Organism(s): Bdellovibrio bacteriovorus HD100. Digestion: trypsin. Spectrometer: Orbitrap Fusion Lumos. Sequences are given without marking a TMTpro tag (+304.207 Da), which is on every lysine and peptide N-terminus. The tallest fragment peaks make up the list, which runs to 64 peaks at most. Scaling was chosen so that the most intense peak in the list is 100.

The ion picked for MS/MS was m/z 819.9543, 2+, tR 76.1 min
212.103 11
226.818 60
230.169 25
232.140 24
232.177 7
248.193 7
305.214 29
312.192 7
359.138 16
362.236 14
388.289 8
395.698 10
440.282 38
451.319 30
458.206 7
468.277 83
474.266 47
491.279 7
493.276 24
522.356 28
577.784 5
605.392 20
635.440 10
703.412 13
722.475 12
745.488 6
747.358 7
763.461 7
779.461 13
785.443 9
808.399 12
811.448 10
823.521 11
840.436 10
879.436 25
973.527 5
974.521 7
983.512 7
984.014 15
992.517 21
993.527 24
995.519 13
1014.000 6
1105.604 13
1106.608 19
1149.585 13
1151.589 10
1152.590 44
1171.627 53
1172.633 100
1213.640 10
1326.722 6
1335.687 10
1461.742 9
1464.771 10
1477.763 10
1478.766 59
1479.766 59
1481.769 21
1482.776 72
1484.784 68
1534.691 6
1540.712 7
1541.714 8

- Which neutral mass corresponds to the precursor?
  Multiplying (m/z − 1.00728) by 2 gives a neutral mass of 1637.894 Da.

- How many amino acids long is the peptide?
  Its length is 12 residues.

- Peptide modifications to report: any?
  No, nothing to report.

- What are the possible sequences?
  YPTILASDLEGR (confidence 99%)

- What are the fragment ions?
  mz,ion
232.140,y2
305.214,intact tag
312.192,internal PTI
440.282,a1
468.277,b1
474.266,y4
747.358,y7
779.461,b4
973.527,y9
1171.627,y11

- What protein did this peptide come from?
  Porin (Bd0574, Q6MQA4), residues 191 to 202.

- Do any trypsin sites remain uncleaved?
  Count: 0.

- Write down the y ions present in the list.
  y2, y4, y7, y9 and y11.

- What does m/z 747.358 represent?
  You are looking at y7 at m/z 747.358, which corresponds to the last 7 residues (ASDLEGR), charge 1+.